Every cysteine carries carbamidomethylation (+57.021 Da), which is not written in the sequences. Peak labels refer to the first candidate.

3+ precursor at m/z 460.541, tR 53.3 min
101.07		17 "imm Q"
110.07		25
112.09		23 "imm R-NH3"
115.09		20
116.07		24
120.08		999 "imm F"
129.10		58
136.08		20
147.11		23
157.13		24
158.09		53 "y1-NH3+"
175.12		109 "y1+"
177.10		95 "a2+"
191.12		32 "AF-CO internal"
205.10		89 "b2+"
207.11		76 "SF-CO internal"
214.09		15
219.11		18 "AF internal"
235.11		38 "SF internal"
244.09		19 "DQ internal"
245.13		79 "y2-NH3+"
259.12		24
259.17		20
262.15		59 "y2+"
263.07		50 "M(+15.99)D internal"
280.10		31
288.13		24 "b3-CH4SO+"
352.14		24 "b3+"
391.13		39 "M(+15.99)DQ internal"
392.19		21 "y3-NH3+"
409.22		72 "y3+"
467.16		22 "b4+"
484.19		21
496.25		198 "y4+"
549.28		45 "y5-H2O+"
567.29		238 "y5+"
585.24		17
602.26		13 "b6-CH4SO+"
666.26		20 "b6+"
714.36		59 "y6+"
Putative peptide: GFM(+15.99)DQAFASFSR
ID confidence: 99%
Modified residues: oxidation on M3
Elemental formula: C61H86N16O19S
Matched intensity: 89%
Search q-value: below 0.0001
Protein match: Cytoplasmic filament protein A (HMPREF9195_01618, A0AA87TEN0)
Protein positions: 583-594

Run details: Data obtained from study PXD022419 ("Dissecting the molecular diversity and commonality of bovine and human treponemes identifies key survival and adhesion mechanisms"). Conditions of this sample: material: cell pellet. Cleavage enzyme: trypsin. Spectrometer: Q Exactive.